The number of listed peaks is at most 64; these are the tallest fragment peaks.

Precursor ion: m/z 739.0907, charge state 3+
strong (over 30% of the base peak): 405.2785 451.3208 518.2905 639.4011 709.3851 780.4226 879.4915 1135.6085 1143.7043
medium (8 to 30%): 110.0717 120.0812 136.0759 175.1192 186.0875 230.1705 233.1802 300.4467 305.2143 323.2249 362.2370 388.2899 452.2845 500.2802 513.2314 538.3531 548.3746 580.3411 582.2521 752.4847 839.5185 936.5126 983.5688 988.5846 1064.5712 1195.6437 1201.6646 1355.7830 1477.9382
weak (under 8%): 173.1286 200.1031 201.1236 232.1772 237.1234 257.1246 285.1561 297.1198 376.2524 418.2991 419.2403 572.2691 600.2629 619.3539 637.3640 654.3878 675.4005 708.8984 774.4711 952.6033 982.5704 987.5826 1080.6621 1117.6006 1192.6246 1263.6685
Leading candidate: [TMTpro]-FQEAVGQAGAISITSK[TMTpro], probability 0.99
Chemical formula: C86[13C]14H165N21[15N]4O30 | Share of listed intensity explained: 51% | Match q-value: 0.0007 | Measured neutral mass: 2214.250 Da
What each peak is: 451.32 [y1]; 538.35 [y2]; 639.40 [y3]; 752.48 [y4]; 839.52 [y5]; 952.60 [y6]; 1080.66 [y8]; 452.28 [b1]; 580.34 [b2]; 709.39 [b3]; 780.42 [b4]; 879.49 [b5]; 936.51 [b6]; 1064.57 [b7]; 1135.61 [b8]; 1192.62 [b9]; 1263.67 [b10]; 1117.60 [b8-H2O]; 173.13 [internal IS-CO]; 186.09 [internal GQ]; 200.10 [internal QA]; 201.12 [internal IS]; 257.12 [internal GQA]; 285.16 [internal VGQ]; 120.08 [Imm-F]; 305.21 [cleaved tag]

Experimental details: Taxonomy: Homo sapiens. Cleavage enzyme: trypsin. Which instrument? Q Exactive HF-X. Processing: isotope clusters collapsed and converted to charge 1; other peaks left as measured.